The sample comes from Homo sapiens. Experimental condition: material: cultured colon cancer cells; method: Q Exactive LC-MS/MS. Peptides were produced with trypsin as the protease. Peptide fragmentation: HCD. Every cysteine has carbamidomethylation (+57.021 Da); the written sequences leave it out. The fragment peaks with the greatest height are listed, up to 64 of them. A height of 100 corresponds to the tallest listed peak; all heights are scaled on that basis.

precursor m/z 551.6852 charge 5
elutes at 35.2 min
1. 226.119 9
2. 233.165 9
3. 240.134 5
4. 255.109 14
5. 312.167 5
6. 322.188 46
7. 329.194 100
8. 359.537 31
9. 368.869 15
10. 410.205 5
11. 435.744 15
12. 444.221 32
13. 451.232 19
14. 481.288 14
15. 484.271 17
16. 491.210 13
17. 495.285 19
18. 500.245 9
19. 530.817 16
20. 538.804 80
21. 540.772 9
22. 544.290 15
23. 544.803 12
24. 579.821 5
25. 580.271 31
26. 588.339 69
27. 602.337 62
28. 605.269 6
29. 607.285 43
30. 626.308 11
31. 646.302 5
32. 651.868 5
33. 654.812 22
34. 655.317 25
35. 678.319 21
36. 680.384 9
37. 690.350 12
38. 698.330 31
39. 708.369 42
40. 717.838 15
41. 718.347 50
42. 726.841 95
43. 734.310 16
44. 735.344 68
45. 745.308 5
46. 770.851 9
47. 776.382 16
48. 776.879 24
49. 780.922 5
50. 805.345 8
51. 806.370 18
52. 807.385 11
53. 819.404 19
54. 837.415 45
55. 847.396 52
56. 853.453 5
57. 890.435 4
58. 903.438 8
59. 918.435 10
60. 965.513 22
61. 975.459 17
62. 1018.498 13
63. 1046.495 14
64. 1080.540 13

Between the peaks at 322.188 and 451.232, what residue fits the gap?
The gap equals 129.044 and corresponds to glutamate (E), which has a residue mass of 129.043.

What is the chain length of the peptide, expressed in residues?
Number of residues: 24.

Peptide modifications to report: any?
No, none.

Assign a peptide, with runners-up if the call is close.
{"DRVETLRPHVVGSGGNDKEKEEFR": 0.99}

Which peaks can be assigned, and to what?
m/z 226.119: y3++
m/z 255.109: b2-NH3
m/z 322.188: y2
m/z 368.869: b9+++
m/z 410.205: y6-H2O++
m/z 435.744: b7++
m/z 451.232: y3
m/z 484.271: b8++
m/z 500.245: b4
m/z 540.772: y8++
m/z 544.290: b9-NH3++
m/z 580.271: y4
m/z 602.337: b10++
m/z 626.308: y10++
m/z 646.302: y11-NH3++
m/z 651.868: b11++
m/z 654.812: y11++
m/z 655.317: y11++ isotope
m/z 680.384: b12++
m/z 690.350: y5-H2O
m/z 698.330: y12++
m/z 708.369: y5
m/z 717.838: y13-H2O++
m/z 726.841: y13++
m/z 776.382: y14++
m/z 776.879: y14++ isotope
m/z 780.922: b15++
m/z 819.404: y6-H2O
m/z 837.415: y6
m/z 853.453: b7-NH3
m/z 965.513: y7
m/z 1080.540: y8

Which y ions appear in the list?
y2, y3, y4, y5, y6, y7, y8, y10, y11, y12, y13 and y14.